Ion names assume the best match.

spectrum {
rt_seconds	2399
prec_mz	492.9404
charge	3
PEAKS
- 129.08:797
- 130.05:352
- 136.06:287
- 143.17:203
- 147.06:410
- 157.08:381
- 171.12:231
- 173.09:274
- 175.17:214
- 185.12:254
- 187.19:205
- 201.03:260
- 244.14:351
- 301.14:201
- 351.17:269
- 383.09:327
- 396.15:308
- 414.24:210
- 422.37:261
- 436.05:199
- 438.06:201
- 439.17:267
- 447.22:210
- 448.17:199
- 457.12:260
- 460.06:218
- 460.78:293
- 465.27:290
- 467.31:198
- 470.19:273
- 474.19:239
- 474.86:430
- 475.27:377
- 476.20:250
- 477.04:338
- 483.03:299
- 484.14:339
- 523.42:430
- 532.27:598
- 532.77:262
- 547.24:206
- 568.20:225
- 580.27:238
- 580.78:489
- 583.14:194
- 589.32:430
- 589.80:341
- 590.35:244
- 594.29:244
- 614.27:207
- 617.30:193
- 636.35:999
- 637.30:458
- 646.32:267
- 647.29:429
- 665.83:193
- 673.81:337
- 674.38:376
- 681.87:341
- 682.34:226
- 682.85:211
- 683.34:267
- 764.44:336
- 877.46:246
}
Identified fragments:
147.06 y1 +K
438.06 y3 +QY
636.35 y5 +PT
764.44 y6 +K
383.09 y6^2+
877.46 y7 +I
439.17 y7^2+
532.27 y9^2+ +SV
589.32 y10^2+ +N
646.32 y11^2+ +L
674.38 y12^2+ +G
187.19 b2 +EG
414.24 b4 +LN
470.19 b9^2+
129.08 y1-H2O
396.15 b4-H2O
460.78 b9-H2O^2+
136.06 immonium Y
637.30 y5 M+1
Best hit: EGLNSVIKPTQYK
Chance of being right: 99%
Elemental formula: C66H109N17O21
Calculated mass: 1475.7984 Da
Precursor mass error: +0.7 ppm
Matched intensity: 37%
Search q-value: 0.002
Source protein: Tropomodulin-1 (TMOD1, P28289)
Protein positions: 159-171
Taxon: Homo sapiens
Order not fixed by the main ion series: S5-V6, Q11-Y12

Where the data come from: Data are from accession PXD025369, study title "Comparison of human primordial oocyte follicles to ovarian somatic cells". The sample comes from Homo sapiens. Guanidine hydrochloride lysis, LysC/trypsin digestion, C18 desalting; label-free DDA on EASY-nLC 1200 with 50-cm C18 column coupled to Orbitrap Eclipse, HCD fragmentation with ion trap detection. Sample details: clinical group: ovarian surgery patients. The peptides result from digestion with trypsin. Run on Orbitrap Eclipse, fragmented with HCD. The fragment scans are low resolution (about ±0.5 m/z).